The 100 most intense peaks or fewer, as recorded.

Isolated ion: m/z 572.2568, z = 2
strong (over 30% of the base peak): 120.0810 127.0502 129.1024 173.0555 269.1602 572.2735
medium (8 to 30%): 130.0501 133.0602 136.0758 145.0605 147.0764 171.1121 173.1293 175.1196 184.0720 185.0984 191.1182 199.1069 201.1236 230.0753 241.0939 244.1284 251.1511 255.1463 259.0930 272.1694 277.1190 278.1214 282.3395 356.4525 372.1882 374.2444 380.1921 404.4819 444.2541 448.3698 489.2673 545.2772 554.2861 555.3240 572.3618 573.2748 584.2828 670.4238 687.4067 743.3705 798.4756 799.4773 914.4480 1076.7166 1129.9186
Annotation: 269.1602 y2 | 545.2772 y4 | 743.3705 y6 | 372.1882 y6 2+ | 173.0555 b2 | 230.0753 b3 | 251.1511 y2-H2O | 380.1921 y3-H2O | 145.0605 a2 | 120.0810 F immonium
Peptide matches:
- GDGGGGPTFEHL [80%]
- other [20%]

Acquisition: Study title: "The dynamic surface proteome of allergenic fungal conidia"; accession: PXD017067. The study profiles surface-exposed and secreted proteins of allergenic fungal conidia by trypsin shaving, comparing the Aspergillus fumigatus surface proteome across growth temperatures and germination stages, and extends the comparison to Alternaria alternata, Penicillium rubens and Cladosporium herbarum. Live conidia washed in ammonium bicarbonate, shaved with trypsin for 5 min, filtered and dried; secreted proteins purified by C4 SPE and digested. Nano-RSLC C18 reversed-phase, Q Exactive Plus/HF, positive mode, Top10 DDA with HCD. For digestion, trypsin was used.